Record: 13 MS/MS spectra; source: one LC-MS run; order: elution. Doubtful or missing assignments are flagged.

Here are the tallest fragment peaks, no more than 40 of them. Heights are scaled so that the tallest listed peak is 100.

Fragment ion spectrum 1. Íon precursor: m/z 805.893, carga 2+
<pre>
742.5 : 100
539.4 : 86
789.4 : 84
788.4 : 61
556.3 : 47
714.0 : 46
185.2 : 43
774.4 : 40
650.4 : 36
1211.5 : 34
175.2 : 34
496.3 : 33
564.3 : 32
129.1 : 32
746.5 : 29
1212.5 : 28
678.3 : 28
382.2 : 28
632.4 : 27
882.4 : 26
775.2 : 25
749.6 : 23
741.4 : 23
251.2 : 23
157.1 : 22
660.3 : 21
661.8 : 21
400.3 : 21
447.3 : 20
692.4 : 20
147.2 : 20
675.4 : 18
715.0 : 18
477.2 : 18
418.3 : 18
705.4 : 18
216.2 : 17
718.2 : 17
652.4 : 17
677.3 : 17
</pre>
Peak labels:
  129.1 y1-H2O
  147.2 y1
  157.1 a2
  185.2 b2
  382.2 b4-H2O
  400.3 b4
  477.2 y5
  564.3 y6
  675.4 y7-NH3
  692.4 y7
  714.0 y14++
  749.6 y15++
  882.4 y8
  1211.5 y12
  1212.5 y12 isotope
Peptide call: LASQGSGKW(kyn)QSSGGEK
Reliability: 0.90
Calculated mass: 1609.7696 Da; Explained intensity: 32%; Bonds covered: 8 of 15; Order taken from the database: S3-Q4, G5-K8, S12-E15

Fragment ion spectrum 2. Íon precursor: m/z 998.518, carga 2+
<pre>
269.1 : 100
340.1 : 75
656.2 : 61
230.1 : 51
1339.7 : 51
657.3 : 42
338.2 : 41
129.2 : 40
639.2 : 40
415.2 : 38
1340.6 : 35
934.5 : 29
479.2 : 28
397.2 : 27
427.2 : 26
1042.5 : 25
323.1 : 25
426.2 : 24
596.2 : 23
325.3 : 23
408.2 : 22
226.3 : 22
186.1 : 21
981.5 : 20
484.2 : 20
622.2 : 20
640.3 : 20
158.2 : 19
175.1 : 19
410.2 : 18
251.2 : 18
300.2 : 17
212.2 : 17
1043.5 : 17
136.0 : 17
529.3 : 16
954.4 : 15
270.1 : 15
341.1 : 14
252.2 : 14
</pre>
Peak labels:
  129.2 y1-H2O
  158.2 a2
  186.1 b2
  300.2 b3
  397.2 y3
  415.2 b4
  529.3 b5
  954.4 b9
  1042.5 y8
  1043.5 y8 isotope
  1339.7 y11
  1340.6 y11 isotope
Peptide call: GKNDNKPLSPETW(kyn)QHLK
Reliability: 0.85
Calculated mass: 1995.0174 Da; Explained intensity: 28%; Bonds covered: 7 of 16; Order taken from the database: G1-K2, P7-S9, P10-Q14, H15-K17

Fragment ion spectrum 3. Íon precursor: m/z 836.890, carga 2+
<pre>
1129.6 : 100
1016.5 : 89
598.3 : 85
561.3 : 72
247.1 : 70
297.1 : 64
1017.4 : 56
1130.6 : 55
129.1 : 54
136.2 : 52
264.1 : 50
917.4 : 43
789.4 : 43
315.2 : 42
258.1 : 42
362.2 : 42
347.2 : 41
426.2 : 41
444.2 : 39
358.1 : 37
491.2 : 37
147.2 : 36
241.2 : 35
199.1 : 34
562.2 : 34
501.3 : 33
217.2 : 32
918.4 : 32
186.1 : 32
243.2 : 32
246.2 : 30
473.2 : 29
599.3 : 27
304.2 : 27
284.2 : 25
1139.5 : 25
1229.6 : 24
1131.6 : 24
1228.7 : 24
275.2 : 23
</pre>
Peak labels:
  129.1 y1-H2O
  136.2 immonium Y
  147.2 y1
  264.1 a2
  275.2 b2-NH3
  347.2 y3
  362.2 b3-NH3
  491.2 b4-NH3
Peptide call: QYSELEEEW(kyn)KAEK
Reliability: 0.30

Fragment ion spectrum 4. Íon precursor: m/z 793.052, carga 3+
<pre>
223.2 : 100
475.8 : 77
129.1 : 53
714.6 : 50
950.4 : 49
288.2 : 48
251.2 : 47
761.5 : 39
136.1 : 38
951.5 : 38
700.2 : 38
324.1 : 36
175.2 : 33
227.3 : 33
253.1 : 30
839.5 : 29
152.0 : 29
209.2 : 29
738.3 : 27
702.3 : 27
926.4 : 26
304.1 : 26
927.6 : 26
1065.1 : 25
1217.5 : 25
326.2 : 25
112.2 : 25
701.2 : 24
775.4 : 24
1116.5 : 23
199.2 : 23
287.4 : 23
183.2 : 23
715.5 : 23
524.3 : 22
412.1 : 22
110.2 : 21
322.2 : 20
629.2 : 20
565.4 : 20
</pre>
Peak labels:
  129.1 y1-H2O
  223.2 a2
  251.2 b2
  304.1 b3-H2O
  322.2 b3
  475.8 b8++
  524.3 b9++
  702.3 y6
  714.6 y12++
  839.5 y7
  926.4 y8
  950.4 b8
  951.5 b8 isotope
  1116.5 y9
  1217.5 y10
Peptide call: HIAHDFNDPLTW(kyn)SHNRVEGK
Reliability: 0.90
Calculated mass: 2376.1359 Da; Explained intensity: 47%; Bonds covered: 9 of 19; Order taken from the database: H1-I2, H4-D8, N15-K20

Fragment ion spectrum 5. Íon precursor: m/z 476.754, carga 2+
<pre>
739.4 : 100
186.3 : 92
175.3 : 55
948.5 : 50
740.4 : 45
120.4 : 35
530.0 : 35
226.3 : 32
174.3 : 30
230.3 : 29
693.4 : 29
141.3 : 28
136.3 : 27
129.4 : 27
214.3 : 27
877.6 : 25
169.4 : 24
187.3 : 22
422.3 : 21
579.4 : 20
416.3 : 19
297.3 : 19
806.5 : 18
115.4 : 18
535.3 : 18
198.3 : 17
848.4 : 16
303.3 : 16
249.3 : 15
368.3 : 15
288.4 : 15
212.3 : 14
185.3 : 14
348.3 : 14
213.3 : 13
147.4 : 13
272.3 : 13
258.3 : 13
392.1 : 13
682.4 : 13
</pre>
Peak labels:
  120.4 immonium F
  175.3 y1
  186.3 a2
  214.3 b2
  348.3 y2-NH3
  422.3 y3
  535.3 y4
  682.4 y5
  739.4 y6
  740.4 y6 isotope
Peptide call: NVGFIGW(kyn)R
Reliability: 0.90
Calculated mass: 951.4927 Da; Explained intensity: 40%; Bonds covered: 5 of 7; Order taken from the database: N1-V2, G6-W7

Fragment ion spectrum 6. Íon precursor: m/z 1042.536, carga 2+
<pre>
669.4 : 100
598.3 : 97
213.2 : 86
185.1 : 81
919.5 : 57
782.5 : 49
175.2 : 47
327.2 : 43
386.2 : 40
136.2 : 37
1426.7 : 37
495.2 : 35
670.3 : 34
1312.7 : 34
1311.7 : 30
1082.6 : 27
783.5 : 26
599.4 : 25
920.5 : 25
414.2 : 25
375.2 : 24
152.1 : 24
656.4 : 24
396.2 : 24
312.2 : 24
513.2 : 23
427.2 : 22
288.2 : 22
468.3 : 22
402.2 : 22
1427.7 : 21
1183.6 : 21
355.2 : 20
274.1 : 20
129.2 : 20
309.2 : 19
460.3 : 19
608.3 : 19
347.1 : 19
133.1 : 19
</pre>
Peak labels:
  136.2 immonium Y
  175.2 y1
  185.1 a2
  213.2 b2
  288.2 y2
  312.2 b3
  427.2 b4
  598.3 y5
  599.4 y5 isotope
  656.4 y12++
  669.4 y6
  670.3 y6 isotope
  782.5 y7
  783.5 y7 isotope
  919.5 y8
  920.5 y8 isotope
  1082.6 y9
  1183.6 y10
  1311.7 y12
  1426.7 y13
  1427.7 y13 isotope
Peptide call: IVVDC(cam)AN(deam)GATYHIAPNVLR
Reliability: 0.95
Calculated mass: 2083.0521 Da; Explained intensity: 66%; Bonds covered: 13 of 18; Order taken from the database: I1-V2, C5-A6, G8-A9, P15-V17

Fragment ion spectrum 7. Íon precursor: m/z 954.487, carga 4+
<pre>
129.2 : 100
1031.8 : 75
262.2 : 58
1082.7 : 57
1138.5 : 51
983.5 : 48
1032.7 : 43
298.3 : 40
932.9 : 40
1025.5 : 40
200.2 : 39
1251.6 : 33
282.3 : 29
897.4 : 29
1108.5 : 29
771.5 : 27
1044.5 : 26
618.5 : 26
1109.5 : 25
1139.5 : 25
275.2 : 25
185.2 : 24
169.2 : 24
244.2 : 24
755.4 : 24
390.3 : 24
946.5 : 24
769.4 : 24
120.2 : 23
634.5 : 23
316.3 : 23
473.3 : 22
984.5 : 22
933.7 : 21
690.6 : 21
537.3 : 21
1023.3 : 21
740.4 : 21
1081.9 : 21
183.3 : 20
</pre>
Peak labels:
  120.2 immonium F
  129.2 y1-H2O
  244.2 b2
  262.2 y2
  390.3 y3
  537.3 y4
  634.5 b12++
  755.4 b7
  983.5 b9
  984.5 b9 isotope
  1031.8 y18++
Peptide call: DKPEDAVLDVQGIATVTPAIVQAC(cam)TQDKQANFKDK at M+1
Reliability: 0.70
Could also be: DKPEDAVLDVQGIATVTPAIVQAC(cam)TQDKQAN(deam)FKDK (0.05)

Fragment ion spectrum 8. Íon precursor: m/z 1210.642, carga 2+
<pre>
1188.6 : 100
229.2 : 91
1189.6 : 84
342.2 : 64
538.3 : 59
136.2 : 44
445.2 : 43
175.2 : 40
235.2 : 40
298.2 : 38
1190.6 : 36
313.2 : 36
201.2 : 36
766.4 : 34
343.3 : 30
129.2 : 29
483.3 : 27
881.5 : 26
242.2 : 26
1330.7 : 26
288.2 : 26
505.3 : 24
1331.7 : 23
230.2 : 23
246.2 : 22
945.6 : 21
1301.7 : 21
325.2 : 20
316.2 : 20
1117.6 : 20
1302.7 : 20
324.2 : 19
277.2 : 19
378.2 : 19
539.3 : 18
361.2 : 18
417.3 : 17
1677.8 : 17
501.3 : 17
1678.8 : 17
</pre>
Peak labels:
  136.2 immonium Y
  175.2 y1
  201.2 a2
  229.2 b2
  288.2 y2
  324.2 b3-H2O
  325.2 b3-NH3
  342.2 b3
  417.3 y3
  505.3 b4
  1188.6 y10
  1189.6 y10 isotope
  1301.7 y11
  1302.7 y11 isotope
Peptide call: EVIYVDSPSKLPAVNNIYELR at M+1
Reliability: 0.30
Could also be: EVIYVDSPSKLPAVNN(deam)IYELR (0.25); EVIYVDSPSKLPAVN(deam)NIYELR (0.20)

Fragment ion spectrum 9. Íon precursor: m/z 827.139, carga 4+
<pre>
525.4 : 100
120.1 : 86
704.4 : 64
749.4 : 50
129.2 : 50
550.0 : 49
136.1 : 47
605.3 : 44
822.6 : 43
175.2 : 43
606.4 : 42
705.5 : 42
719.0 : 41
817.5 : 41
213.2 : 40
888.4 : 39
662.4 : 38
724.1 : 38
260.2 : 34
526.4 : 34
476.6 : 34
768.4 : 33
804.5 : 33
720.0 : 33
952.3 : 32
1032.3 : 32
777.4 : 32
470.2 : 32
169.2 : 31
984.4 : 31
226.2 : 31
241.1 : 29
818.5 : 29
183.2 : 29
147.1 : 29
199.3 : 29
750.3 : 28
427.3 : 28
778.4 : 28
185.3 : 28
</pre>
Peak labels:
  120.1 immonium F
  129.2 y1-H2O
  147.1 y1
  260.2 y2
  525.4 y5
  526.4 y5 isotope
  550.0 b9++
  719.0 b12++
  749.4 b6
  750.3 b6 isotope
  822.6 precursor-H2O++++
Peptide call: KFVC(cam)VDPHDIPQVAFIDADMM(diox)DGM(ox)PPALK
Reliability: 0.15
Could also be: KFVC(cam)VDPHDIPQVAFIDADM(ox)M(diox)DGMPPALK (0.10); KFVC(cam)VDPHDIPQVAFIDADM(diox)MDGM(ox)PPALK (0.10)

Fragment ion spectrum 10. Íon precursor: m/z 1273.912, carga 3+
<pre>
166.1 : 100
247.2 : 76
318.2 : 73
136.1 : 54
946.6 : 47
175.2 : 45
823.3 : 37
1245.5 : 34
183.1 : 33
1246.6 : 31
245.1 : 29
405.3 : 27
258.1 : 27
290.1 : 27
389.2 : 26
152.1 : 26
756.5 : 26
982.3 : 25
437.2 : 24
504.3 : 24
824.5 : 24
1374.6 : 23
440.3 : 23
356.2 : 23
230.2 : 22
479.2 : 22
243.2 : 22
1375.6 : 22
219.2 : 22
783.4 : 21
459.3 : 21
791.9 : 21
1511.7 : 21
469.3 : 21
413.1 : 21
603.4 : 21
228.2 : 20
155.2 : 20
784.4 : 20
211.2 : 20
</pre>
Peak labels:
  136.1 immonium Y
  175.2 y1
  219.2 a2 or y3++
  247.2 b2
  290.1 a3
  318.2 b3
  389.2 b4
  437.2 y3
  504.3 b5
  756.5 y11++
  791.9 y12++
  946.6 y15++
  982.3 y16++
  1245.5 y9
  1246.6 y9 isotope
  1374.6 y10
  1375.6 y10 isotope
  1511.7 y11
Peptide call: VM(ox)AADYENQLDEFSLDAPIVAHENYQW(diox)ANYVR
Reliability: 0.35

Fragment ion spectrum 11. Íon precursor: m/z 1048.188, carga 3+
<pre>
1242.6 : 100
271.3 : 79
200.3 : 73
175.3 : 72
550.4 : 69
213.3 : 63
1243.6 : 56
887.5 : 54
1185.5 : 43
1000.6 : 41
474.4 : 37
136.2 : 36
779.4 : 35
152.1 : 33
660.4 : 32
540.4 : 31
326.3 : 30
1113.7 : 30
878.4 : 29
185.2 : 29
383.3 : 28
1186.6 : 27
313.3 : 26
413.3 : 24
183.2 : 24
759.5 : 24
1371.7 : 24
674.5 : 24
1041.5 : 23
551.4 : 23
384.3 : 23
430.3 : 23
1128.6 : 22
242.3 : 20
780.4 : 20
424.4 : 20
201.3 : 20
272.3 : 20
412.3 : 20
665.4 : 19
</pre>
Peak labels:
  136.2 immonium Y
  175.3 y1
  183.2 b2-NH3
  200.3 b2
  271.3 b3
  413.3 a5
  424.4 b5-NH3
  540.4 b6
  550.4 y4
  551.4 y4 isotope
  665.4 y5
  779.4 y6
  780.4 y6 isotope
  878.4 y7
  1041.5 y8
  1128.6 y9
  1185.5 y10
  1186.6 y10 isotope
  1242.6 y11
  1243.6 y11 isotope
Peptide call: AQALGVSINDINTTLGAAW(kyn)GGSYVNDFIDR
Reliability: 0.30

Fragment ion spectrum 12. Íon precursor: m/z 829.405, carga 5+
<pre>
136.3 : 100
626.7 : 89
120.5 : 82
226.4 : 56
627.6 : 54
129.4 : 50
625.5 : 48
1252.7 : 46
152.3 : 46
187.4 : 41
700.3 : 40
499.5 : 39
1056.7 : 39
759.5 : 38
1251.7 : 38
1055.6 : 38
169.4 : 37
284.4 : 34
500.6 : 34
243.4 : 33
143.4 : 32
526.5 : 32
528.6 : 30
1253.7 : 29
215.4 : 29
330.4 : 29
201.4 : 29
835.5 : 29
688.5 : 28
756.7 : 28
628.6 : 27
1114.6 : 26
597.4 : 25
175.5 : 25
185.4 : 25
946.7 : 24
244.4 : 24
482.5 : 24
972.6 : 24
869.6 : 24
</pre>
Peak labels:
  120.5 immonium F
  129.4 y1-H2O
  201.4 a2
  284.4 y2
  526.5 b4
  597.4 a5
  625.5 b5
  688.5 y6
  759.5 y7
  835.5 b7
Peptide call: EVC(cam)HVPLIASGGAGTM(ox)EHFLEAFRDADVDGALAASVFHK at M+2
Reliability: 0.60

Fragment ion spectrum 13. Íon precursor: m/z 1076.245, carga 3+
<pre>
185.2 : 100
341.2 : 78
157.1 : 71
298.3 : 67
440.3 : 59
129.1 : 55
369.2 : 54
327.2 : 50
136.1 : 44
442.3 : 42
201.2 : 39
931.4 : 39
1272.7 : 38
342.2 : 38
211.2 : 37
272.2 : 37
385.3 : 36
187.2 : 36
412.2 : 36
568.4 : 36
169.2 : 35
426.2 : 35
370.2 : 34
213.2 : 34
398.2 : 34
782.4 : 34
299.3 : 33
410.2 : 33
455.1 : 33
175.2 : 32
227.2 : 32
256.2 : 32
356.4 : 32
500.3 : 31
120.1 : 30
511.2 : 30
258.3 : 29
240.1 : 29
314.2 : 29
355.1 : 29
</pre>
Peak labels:
  129.1 y1-H2O
  157.1 a2
  185.2 b2
  298.3 b3
  369.2 b4
  440.3 b5
  511.2 b6
  568.4 b7
  782.4 y21+++
  931.4 y8
Peptide call: AILAAAGIAEDVKISELSEGQIDTLRDEVAK at M+1
Reliability: 0.90
Calculated mass: 3224.7140 Da; Explained intensity: 33%; Bonds covered: 8 of 30; Order taken from the database: A1-I2, I8-E10, D11-D23, T24-K31

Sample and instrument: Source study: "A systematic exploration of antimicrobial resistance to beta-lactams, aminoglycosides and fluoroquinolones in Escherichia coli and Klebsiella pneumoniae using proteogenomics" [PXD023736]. Sample source (organism): Escherichia coli. Recorded for this sample: material: cell pellet; medium: Mueller-Hinton II broth; time: overnight culture. The sample was digested using trypsin. Instrument: Orbitrap Fusion Lumos; fragmentation: HCD. Fragment masses are of low resolution, good to about 0.5 m/z.